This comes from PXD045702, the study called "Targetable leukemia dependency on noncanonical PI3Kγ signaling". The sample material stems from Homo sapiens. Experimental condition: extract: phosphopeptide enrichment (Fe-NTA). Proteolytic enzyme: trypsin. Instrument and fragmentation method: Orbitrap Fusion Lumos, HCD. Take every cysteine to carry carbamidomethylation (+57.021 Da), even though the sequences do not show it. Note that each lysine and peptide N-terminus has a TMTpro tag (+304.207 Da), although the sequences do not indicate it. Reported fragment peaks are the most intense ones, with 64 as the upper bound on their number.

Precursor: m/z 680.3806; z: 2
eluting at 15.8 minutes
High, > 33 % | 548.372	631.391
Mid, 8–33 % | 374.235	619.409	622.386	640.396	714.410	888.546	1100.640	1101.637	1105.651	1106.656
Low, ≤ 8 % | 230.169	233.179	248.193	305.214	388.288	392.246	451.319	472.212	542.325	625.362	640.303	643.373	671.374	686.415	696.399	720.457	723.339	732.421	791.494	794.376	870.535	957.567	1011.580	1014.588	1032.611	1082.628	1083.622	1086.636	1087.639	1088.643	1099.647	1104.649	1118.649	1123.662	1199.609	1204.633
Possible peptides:
1) S[Phospho]PATAPK (90%)
Mods: phosphorylation on S1; Backbone bonds with an ion: 6 of 6
Assignments:
parent-H3PO4++: 631.391
y(2): 548.372
y(6): 888.546
b(5)-H3PO4: 714.410
y(3): 619.409
y(4): 720.457
y(1): 451.319
tag ion: 305.214
parent-H2O++: 671.374
b(4)-H3PO4: 643.373
b(4)-H2O: 723.339
b(3)-H3PO4: 542.325
y(6)-H2O: 870.535
b(5)-H2O: 794.376
y(5): 791.494
b(3): 640.303
b(1): 472.212